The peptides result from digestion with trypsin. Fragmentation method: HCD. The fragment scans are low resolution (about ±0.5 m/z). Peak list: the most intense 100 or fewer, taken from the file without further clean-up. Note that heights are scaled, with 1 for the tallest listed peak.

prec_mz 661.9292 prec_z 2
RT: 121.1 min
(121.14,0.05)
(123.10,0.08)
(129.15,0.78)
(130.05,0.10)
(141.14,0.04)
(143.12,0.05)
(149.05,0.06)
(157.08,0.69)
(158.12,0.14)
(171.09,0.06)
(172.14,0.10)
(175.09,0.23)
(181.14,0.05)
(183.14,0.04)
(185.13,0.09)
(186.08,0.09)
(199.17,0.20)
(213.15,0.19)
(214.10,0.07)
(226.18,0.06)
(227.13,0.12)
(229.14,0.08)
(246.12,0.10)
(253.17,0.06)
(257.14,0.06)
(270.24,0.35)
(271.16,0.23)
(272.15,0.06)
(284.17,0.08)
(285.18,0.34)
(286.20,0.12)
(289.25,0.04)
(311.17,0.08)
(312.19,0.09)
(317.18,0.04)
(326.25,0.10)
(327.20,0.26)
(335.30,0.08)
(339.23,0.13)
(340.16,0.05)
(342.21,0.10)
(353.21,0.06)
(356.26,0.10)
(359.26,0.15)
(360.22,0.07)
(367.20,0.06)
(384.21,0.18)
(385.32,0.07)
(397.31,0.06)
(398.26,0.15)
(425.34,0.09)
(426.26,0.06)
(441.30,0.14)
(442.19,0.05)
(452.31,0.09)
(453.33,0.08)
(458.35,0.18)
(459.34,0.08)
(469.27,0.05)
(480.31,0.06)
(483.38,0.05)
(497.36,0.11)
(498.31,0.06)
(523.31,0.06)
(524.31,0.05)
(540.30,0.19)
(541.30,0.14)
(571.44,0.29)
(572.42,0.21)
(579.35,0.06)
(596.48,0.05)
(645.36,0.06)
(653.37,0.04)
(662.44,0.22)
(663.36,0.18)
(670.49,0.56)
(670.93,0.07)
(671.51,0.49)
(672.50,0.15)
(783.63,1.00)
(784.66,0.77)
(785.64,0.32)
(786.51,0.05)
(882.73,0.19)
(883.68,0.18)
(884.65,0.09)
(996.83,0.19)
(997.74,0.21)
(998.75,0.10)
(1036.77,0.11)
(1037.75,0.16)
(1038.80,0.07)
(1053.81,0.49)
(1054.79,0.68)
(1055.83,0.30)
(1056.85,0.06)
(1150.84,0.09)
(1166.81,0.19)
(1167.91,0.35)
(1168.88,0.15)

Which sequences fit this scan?
(carb)-LLGNVLVIVLAR
Reliability: highly likely

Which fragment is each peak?
175.09: y1, 246.12: y2, 359.26: y3, 458.35: y4, 571.44: y5, 670.49: y6, 783.63: y7, 882.73: y8, 996.83: y9, 1053.81: y10, 1166.81: y11, 157.08: b1, 270.24: b2, 327.20: b3, 441.30: b4, 540.30: b5, 229.14: y2-17, 342.21: y3-17, 1036.77: y10-17, 523.31: b5-17, 129.15: a1, 442.19: b4 M+1, 459.34: y4 M+1

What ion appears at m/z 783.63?
The identity of the m/z 783.63 peak is y7: the last 7 residues (LVIVLAR), charge 1+.

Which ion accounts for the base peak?
The peak at m/z 783.63 belongs to y7, i.e. the last 7 residues (LVIVLAR), charge 1+.